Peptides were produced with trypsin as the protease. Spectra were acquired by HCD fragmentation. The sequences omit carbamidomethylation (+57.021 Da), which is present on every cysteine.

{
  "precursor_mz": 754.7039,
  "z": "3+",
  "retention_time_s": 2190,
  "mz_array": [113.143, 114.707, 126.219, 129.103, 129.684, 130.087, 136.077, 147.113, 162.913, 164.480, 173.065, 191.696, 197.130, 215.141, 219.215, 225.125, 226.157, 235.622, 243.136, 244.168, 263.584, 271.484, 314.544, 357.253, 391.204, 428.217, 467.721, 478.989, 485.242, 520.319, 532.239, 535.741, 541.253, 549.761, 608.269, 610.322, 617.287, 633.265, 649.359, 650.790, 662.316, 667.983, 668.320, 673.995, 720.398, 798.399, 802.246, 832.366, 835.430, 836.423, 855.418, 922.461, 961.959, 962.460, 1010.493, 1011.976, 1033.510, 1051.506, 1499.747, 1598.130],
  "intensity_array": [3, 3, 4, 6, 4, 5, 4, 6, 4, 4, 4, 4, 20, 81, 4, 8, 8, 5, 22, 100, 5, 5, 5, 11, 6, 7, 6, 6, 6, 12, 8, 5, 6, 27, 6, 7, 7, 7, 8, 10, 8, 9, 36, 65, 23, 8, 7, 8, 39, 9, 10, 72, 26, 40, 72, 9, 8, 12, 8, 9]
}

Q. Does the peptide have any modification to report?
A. No, none to report.

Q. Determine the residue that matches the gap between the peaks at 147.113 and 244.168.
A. Taking the difference yields 97.055, in agreement with proline (P), residue mass 97.053.

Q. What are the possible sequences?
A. ELPPTKGETSGNESDAEYLPK (0.99)

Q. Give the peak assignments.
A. 129.10 (y1-H2O), 130.09 (y1-NH3), 136.08 (Y immonium), 147.11 (y1), 215.14 (a2), 225.13 (b2-H2O), 226.16 (y2-H2O), 243.14 (b2), 244.17 (y2), 357.25 (y3), 520.32 (y4), 610.32 (internal PPTKGE), 649.36 (y5), 662.32 (b13-NH3(2+)), 674.00 (y19(3+)), 720.40 (y6), 835.43 (y7), 922.46 (y8), 961.96 (y18(2+)), 962.46 (y18(2+) iso1), 1010.49 (y19(2+)), 1033.51 (y9-H2O), 1051.51 (y9)